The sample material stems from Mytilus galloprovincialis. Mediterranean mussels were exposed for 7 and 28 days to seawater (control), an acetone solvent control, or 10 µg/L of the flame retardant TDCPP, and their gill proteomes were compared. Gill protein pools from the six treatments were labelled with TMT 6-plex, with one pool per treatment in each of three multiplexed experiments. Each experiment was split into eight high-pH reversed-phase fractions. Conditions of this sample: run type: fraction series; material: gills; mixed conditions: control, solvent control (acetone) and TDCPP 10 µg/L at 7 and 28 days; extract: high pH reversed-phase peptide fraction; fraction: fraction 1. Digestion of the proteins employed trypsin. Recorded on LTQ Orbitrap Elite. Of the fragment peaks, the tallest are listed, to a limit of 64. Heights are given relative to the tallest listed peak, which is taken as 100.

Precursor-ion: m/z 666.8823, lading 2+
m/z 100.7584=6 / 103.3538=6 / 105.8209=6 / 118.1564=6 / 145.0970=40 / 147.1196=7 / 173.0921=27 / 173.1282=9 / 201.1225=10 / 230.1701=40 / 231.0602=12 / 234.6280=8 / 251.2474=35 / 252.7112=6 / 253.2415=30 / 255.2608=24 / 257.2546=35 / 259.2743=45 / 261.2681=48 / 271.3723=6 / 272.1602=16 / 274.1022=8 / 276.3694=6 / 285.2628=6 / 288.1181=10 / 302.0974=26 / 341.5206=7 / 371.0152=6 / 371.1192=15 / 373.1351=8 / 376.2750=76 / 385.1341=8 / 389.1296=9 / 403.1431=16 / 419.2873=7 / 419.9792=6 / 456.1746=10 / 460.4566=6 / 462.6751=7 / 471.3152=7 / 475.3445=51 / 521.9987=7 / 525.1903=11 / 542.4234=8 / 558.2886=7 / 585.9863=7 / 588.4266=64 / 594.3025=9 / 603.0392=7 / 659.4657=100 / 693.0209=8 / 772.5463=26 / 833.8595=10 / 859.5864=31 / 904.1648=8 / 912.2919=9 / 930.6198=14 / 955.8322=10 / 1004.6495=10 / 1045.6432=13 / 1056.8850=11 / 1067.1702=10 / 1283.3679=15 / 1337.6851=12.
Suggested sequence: TADDASLALVK[+229.1629]
Estimated confidence: near certain
Lower-ranked matches: none
Modified residues: a TMT 6/10/11-plex tag on K11
Formula: C55[13C]4H102N13[15N]O20
Error: +0.1 ppm
Explained intensity: 56%
Backbone bonds with an ion: 9 of 10
Assigned peaks:
- y1, 376.2750
- y2, 475.3445
- y3, 588.4266
- y4, 659.4657
- y5, 772.5463
- y6, 859.5864
- y7, 930.6198
- y8, 1045.6432
- b2, 173.0921
- b3, 288.1181
- b4, 403.1431
- b4-H2O, 385.1341
- b5-H2O, 456.1746
- a2, 145.0970
- int. SL-CO, 173.1282
- int. SL, 201.1225
- int. DD, 231.0602
- int. ASL, 272.1602
- int. DAS, 274.1022
- int. ADD, 302.0974
- int. ADDA, 373.1351
- int. DDAS, 389.1296
- cleaved tag, 230.1701